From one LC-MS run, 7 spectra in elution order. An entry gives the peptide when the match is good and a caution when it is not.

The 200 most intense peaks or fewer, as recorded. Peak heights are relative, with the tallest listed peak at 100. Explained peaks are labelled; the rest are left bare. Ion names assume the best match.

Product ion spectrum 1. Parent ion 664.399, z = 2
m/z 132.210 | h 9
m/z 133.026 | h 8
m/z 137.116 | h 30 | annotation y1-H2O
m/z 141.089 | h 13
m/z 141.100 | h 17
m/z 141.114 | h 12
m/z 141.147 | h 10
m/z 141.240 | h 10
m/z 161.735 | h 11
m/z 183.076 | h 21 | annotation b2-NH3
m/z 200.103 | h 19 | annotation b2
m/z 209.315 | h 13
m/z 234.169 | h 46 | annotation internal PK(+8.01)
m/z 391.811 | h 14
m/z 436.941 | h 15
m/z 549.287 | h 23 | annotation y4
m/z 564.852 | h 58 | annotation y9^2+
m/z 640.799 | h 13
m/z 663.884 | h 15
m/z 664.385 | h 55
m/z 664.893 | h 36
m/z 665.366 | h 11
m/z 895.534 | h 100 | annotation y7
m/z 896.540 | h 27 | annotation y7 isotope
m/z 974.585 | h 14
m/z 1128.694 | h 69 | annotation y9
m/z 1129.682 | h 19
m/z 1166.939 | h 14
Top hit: AQPK(+8.01)PLK(+8.01)HEQK(+8.01) (75%); or something else (25%)

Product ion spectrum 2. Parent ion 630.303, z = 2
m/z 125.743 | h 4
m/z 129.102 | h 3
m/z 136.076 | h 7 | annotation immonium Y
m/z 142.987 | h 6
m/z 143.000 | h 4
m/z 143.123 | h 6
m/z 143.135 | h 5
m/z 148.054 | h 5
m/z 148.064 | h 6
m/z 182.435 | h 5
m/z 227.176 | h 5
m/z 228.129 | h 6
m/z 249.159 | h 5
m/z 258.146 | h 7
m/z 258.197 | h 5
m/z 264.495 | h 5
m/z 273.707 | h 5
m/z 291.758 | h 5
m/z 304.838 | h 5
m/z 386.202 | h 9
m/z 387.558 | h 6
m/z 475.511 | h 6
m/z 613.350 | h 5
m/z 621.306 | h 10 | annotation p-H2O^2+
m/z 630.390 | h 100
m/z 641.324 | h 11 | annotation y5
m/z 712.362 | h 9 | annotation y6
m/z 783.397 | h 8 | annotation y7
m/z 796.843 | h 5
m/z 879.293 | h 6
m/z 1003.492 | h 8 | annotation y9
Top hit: QQGYAAC(+57.02)QTTK(+4.03) (80%); or something else (20%)

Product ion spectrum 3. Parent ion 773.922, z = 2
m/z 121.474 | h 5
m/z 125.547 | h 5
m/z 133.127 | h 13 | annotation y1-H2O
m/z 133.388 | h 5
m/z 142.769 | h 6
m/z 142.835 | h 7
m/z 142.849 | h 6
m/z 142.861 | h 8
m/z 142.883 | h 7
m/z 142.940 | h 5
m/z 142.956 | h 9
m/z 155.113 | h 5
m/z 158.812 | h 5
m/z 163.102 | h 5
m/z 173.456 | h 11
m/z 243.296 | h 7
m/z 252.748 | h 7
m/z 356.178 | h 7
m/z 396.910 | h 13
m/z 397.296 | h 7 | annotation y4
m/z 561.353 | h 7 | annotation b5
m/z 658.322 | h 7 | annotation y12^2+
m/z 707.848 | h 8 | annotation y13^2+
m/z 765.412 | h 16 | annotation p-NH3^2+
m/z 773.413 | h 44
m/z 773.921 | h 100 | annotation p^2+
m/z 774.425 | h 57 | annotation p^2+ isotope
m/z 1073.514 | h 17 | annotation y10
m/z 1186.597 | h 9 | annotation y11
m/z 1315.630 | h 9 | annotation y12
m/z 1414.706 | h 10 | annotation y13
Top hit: K(+4.03)VELSESEEDK(+4.03)GGK(+4.03) (90%)
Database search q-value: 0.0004

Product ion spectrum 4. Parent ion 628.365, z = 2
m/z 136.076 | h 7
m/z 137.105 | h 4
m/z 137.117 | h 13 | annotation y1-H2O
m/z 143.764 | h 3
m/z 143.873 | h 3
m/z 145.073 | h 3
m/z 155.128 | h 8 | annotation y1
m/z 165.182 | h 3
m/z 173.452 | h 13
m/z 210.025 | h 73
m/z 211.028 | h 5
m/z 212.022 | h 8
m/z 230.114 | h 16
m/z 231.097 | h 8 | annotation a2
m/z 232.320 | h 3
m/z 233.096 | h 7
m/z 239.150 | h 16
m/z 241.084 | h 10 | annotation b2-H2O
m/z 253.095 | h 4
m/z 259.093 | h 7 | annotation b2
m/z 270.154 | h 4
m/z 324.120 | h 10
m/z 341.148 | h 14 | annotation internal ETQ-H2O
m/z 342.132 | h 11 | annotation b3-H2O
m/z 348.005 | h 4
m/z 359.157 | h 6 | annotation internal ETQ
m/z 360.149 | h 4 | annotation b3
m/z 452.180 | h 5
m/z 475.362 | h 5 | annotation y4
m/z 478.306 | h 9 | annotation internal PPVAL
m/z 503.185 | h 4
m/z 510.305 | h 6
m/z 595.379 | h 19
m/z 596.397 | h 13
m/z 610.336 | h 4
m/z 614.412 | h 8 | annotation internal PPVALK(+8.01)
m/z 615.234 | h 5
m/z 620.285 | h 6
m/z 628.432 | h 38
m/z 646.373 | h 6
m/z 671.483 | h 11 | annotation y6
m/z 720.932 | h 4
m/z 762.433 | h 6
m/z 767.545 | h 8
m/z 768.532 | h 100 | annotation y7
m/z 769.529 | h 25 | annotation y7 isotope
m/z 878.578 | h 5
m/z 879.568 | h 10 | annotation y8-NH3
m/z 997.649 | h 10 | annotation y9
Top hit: EETQPPVALK(+8.01)K(+8.01) (99%)
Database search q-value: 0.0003

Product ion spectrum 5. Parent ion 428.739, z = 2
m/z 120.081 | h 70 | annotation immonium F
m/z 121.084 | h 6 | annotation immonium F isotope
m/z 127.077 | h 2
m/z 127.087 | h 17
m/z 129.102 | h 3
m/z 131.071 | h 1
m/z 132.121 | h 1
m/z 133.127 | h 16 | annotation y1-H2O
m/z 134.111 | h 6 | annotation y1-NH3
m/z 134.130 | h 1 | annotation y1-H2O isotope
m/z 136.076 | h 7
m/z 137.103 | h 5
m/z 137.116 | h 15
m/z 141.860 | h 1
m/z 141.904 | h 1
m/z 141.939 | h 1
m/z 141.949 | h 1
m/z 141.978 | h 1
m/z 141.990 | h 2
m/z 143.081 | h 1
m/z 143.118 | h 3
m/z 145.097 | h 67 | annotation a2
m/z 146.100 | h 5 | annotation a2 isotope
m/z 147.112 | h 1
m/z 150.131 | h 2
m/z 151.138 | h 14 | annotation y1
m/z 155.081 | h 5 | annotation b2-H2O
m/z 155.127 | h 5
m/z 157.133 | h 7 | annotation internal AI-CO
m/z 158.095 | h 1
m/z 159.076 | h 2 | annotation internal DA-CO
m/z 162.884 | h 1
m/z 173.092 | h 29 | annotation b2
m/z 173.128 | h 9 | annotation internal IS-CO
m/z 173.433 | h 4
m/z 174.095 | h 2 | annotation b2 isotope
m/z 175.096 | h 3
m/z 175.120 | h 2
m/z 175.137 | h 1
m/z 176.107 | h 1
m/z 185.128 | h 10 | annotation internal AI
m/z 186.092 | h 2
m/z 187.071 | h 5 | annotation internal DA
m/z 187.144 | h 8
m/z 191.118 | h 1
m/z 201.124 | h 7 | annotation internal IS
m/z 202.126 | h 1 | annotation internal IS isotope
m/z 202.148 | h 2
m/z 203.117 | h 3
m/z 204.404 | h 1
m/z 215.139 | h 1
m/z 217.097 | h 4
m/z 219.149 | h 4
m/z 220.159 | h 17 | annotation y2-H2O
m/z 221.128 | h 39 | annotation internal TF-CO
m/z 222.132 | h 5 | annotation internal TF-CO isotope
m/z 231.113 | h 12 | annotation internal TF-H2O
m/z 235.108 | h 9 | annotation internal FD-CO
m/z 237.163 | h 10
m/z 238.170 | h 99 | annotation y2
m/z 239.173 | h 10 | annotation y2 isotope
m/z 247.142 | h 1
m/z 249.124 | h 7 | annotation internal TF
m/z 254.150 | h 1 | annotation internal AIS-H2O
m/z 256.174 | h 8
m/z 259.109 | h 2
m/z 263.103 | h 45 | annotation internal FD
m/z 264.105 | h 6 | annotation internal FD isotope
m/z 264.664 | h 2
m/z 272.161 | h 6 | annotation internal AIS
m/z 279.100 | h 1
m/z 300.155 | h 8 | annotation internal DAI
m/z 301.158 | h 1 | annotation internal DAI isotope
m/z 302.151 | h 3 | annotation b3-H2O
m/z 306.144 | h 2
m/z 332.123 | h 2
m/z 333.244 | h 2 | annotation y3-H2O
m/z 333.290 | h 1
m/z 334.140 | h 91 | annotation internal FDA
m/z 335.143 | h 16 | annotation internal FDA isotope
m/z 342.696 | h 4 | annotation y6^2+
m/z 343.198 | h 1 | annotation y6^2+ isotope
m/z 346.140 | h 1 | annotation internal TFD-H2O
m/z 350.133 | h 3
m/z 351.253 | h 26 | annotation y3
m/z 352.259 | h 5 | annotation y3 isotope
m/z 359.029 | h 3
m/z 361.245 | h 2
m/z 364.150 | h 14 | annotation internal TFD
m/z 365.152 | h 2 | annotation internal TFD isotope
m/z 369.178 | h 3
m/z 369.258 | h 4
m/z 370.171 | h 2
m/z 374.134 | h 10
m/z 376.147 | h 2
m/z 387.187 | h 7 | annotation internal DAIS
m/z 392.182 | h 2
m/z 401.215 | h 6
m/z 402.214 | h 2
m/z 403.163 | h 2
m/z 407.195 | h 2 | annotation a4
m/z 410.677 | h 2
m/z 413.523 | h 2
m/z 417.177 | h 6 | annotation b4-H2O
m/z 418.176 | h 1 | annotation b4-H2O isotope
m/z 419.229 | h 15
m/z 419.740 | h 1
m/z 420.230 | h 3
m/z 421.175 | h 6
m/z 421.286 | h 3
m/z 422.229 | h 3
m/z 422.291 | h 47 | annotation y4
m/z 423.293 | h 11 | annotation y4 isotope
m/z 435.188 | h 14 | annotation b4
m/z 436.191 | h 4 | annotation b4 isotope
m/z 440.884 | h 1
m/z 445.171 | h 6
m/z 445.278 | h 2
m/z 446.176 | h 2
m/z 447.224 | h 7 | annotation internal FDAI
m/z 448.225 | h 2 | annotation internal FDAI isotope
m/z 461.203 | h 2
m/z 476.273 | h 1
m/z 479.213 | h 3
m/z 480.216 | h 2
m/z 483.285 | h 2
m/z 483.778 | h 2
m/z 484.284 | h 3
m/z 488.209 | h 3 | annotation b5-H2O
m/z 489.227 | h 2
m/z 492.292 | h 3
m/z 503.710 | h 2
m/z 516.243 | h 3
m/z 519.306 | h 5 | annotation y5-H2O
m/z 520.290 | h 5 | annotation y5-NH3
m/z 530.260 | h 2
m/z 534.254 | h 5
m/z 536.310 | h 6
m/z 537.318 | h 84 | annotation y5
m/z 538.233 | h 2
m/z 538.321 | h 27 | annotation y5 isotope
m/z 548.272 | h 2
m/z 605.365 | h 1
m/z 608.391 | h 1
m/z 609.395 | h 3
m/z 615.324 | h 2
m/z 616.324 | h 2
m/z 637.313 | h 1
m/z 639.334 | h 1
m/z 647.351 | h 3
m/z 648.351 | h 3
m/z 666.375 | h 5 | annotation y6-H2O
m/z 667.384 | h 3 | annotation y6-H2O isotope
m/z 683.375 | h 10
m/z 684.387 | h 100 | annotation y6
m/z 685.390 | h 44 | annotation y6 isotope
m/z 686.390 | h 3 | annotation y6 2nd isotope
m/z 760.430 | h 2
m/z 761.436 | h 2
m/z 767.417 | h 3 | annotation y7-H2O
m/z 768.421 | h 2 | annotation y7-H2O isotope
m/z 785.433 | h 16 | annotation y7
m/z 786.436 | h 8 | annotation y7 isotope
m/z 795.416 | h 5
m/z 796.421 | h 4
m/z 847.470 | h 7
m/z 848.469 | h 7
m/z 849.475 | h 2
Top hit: ATFDAISK(+4.03) (99%)
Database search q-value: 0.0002

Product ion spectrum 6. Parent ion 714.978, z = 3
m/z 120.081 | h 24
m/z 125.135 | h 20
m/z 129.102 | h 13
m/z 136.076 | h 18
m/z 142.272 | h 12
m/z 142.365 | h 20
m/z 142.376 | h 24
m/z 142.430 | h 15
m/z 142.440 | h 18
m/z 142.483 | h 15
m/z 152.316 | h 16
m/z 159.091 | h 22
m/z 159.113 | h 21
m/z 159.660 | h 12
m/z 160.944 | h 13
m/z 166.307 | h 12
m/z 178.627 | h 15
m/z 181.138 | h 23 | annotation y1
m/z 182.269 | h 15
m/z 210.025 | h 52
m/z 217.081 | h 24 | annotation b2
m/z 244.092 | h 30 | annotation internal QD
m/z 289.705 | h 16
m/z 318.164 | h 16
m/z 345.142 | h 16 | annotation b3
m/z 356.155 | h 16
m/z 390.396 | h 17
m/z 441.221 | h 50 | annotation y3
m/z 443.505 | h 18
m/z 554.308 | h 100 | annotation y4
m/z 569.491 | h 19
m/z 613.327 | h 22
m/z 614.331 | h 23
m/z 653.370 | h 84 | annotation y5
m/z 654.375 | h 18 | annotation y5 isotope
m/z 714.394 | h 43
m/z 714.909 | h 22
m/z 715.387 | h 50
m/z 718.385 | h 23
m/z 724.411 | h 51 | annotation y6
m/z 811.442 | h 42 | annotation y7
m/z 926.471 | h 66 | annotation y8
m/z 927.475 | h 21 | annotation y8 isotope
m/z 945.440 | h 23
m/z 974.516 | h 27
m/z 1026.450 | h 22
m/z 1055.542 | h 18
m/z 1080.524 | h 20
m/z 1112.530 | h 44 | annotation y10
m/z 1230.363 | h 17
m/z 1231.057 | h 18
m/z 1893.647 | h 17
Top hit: SEQDQAENEGEDSAVLMER(+6.02) (99%)
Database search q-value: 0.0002

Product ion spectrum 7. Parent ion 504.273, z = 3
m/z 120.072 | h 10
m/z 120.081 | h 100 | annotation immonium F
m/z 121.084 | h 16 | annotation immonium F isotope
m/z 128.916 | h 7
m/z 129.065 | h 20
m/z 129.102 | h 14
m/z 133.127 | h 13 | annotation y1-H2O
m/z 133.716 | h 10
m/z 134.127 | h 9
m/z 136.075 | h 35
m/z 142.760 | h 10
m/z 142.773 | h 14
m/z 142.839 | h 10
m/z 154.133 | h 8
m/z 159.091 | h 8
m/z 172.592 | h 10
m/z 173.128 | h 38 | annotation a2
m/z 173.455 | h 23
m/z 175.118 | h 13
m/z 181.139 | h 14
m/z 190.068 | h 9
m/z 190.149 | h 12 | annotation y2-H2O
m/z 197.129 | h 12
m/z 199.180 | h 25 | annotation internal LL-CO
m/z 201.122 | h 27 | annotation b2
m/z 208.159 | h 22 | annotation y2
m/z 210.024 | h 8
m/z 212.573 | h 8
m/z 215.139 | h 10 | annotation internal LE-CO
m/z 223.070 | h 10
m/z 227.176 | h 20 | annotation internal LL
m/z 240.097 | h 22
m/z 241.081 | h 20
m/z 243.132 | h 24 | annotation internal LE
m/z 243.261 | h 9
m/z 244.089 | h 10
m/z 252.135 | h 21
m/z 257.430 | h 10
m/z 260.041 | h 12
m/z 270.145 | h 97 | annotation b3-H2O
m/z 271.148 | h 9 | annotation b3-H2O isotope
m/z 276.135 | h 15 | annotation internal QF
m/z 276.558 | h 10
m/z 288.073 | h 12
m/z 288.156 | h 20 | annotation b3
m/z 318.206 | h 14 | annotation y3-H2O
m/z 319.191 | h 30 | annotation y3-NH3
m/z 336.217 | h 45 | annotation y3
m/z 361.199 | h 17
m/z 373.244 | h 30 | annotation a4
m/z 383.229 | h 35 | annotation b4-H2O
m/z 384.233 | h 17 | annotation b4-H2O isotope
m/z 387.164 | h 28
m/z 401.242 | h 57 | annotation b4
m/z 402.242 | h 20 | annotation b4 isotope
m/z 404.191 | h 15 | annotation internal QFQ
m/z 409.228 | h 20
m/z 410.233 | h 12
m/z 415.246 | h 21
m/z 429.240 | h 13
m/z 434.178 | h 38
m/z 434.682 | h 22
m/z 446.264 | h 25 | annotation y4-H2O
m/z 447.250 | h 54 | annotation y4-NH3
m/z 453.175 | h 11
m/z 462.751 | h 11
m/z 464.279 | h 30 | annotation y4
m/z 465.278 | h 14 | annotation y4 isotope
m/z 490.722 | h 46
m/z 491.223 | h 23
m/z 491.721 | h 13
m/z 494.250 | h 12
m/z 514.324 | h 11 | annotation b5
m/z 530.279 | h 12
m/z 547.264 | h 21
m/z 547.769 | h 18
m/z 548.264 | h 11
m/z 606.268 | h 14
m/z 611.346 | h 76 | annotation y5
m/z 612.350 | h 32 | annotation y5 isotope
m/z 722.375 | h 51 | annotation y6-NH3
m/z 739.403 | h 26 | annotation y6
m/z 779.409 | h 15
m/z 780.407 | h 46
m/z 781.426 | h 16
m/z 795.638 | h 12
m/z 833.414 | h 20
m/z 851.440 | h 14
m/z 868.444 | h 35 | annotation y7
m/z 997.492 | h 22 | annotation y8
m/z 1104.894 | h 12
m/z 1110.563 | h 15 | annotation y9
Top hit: ISSLLEEQFQQGK(+4.03) (99%)
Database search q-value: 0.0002

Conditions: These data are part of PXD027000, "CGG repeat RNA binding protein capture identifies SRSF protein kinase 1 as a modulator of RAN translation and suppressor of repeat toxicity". The sample is from Homo sapiens. The study captures proteins bound to CGG repeat RNA inside cells to find regulators of repeat-associated non-AUG (RAN) translation in FXTAS. HEK293T cells were SILAC-labelled, with light cells expressing a PP7-tagged AUG-nLuc control RNA, medium cells a CGG100 repeat RNA and heavy cells a GGGGCC70 repeat RNA. Tagged RNAs were pulled down via FLAG-tagged PP7 coat protein under basal conditions or after thapsigargin-induced stress, in two independent experiments. Sample conditions: strain: HEK293T; material: cells; extract: FLAG pull-down of PP7-tagged RNA. The protease used was trypsin. The measurements used Orbitrap Fusion as the mass spectrometer and HCD for fragmentation.